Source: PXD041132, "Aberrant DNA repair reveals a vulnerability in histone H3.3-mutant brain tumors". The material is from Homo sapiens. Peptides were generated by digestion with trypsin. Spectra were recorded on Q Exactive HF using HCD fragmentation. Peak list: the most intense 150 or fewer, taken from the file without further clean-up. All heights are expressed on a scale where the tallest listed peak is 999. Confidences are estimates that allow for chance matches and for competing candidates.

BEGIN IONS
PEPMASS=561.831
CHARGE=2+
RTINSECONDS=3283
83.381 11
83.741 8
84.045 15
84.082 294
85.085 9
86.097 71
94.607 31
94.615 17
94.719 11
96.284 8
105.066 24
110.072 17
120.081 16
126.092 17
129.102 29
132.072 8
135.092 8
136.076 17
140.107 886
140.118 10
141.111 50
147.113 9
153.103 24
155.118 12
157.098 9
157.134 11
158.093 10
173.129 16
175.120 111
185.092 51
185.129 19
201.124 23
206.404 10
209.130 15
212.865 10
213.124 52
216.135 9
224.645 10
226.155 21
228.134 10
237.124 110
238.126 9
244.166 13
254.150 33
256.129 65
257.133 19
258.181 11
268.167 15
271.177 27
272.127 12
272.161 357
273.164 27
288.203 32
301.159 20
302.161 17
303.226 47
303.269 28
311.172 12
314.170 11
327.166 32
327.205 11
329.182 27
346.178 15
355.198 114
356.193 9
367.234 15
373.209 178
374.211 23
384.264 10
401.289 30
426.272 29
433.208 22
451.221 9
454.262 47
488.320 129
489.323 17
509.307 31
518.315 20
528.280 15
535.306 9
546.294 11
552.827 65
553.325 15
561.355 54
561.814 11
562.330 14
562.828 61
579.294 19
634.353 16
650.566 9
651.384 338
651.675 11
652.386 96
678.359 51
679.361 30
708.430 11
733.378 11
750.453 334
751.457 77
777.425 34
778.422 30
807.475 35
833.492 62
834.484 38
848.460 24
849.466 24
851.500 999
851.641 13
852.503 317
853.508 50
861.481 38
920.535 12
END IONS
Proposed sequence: SK[Propionyl]TVYSILR (90%)
Modified residues: propionylation on K2
Formula: C51H87N13O15
Bonds covered: 8 of 8
From protein: Eukaryotic translation initiation factor 2 subunit 1 (EIF2S1, P05198)
Protein positions: 105-113
Neutral mass: 1121.647 Da
Annotated peaks: 86.097 (imm. L/I), 136.076 (imm. Y), 158.093 (y1-NH3), 173.129 (internal TV-CO), 175.120 (y1), 201.124 (internal TV), 244.166 (a2), 254.150 (b2-H2O), 271.177 (y2-NH3), 272.161 (b2), 273.164 (b2 iso1), 288.203 (y2), 355.198 (b3-H2O), 373.209 (b3), 374.211 (b3 iso1), 384.264 (y3-NH3), 401.289 (y3), 451.221 (internal TVYS), 488.320 (y4), 489.323 (y4 iso1), 509.307 (y8-H2O²⁺), 518.315 (y8²⁺), 552.827 (prec-H2O²⁺), 553.325 (prec-H2O²⁺ iso1), 634.353 (y5-NH3), 651.384 (y5), 652.386 (y5 iso1), 750.453 (y6), 751.457 (y6 iso1), 833.492 (y7-H2O), 851.500 (y7), 852.503 (y7 iso1), 853.508 (y7 iso2)